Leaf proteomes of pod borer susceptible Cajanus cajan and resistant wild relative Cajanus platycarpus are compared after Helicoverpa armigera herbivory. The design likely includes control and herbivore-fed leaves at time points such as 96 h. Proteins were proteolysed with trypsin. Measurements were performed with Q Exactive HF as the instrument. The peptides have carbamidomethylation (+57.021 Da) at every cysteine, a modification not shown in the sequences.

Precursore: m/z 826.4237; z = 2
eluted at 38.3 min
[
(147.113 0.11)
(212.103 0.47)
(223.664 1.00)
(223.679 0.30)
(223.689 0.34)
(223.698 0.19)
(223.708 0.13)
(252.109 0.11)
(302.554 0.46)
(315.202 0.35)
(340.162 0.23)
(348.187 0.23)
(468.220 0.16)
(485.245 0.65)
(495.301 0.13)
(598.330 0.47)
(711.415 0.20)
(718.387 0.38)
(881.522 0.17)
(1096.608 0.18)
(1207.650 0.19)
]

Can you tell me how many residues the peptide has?
Number of residues: 15.

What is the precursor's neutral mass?
It comes to 1650.833 Da, via (m/z − 1.00728) × 2.

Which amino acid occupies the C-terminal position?
Lysine, i.e. K.

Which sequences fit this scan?
TDPNQNTGIIIHNSK, 0.99

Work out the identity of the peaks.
[(147.113, "y(1)"), (212.103, "int PN"), (252.109, "int HN"), (340.162, "int PNQ"), (348.187, "y(3)"), (468.220, "y(4)-NH3"), (485.245, "y(4)"), (598.330, "y(5)"), (711.415, "y(6)"), (718.387, "y(13)++"), (881.522, "y(8)"), (1096.608, "y(10)"), (1207.650, "y(11)-NH3")]